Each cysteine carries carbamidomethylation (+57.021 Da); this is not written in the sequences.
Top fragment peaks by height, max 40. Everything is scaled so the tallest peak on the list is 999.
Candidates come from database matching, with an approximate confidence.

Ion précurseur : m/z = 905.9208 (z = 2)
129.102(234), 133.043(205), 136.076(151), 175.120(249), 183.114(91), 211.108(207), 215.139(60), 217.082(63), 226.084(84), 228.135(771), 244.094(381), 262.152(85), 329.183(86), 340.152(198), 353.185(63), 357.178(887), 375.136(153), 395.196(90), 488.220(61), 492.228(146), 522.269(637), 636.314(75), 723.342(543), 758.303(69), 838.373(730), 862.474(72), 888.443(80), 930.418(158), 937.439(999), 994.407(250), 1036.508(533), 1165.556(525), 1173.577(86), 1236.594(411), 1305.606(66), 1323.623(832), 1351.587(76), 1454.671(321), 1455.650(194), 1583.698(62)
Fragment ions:
175.120 y1
262.152 y2
522.269 y4
636.314 y5
723.342 y6
838.373 y7
937.439 y8
1036.508 y9
1165.556 y10
1236.594 y11
1323.623 y12
1454.671 y13
1583.698 y14
228.135 b2
357.178 b3
488.220 b4
1305.606 y12-H2O
211.108 b2-NH3
340.152 b3-NH3
758.303 b7-NH3
329.183 a3
226.084 internal NE-H2O
244.094 internal NE
375.136 internal NEM
136.076 Imm-Y
Potential peptides:
* LNEMSAEVVDSNPYSR (99%)
Modified residues: none
Chemical formula: C75H119N21O29S
Theoretical neutral mass: 1809.8203 Da
Mass error: +3.7 ppm
Matched intensity: 83%
Bond coverage: 13 of 15
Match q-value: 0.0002
Source protein: Ubiquitin-like modifier-activating enzyme 5 (NEMVEDRAFT_v1g189522, A7SGA5)
Protein's organism: Nematostella vectensis
Precursor neutral mass: 1809.827 Da
Order not shown by the fragments: L1-N2, P13-Y14

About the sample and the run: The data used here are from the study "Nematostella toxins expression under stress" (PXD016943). Sample origin: Nematostella vectensis. Proteins were digested with trypsin. The instrument was Q Exactive, and the fragmentation method was HCD.